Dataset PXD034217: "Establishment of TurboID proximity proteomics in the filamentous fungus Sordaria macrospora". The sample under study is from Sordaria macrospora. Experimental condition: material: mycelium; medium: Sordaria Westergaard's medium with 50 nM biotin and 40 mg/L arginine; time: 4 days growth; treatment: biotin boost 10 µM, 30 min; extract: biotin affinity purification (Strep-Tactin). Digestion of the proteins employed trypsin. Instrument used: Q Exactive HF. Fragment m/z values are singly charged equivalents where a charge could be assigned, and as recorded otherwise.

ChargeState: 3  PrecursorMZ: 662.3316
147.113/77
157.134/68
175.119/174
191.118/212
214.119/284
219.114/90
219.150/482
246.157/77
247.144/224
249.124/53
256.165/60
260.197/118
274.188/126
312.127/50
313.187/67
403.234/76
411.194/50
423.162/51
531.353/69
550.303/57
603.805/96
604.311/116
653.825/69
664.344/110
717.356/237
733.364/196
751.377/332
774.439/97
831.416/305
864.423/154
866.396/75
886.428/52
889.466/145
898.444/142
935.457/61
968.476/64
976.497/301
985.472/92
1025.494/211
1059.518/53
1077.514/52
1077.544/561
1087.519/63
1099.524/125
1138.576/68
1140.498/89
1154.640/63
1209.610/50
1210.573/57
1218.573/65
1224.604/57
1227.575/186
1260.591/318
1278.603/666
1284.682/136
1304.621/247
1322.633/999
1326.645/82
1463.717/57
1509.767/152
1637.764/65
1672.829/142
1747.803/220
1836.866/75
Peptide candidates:
- VNVYGGSVAIGHPLGC[Propionamide]SGAR | moderate
Precursor neutral mass: 1983.973 Da
Annotation: y1+ (175.119) | b2+ (214.119) | y2+ (246.157) | b3+ (313.187) | y8+ (831.416) | y9+ (968.476) | y10+ (1025.494) | y11+ (1138.576) | y12+ (1209.610) | y16+ (1509.767) | y17+ (1672.829)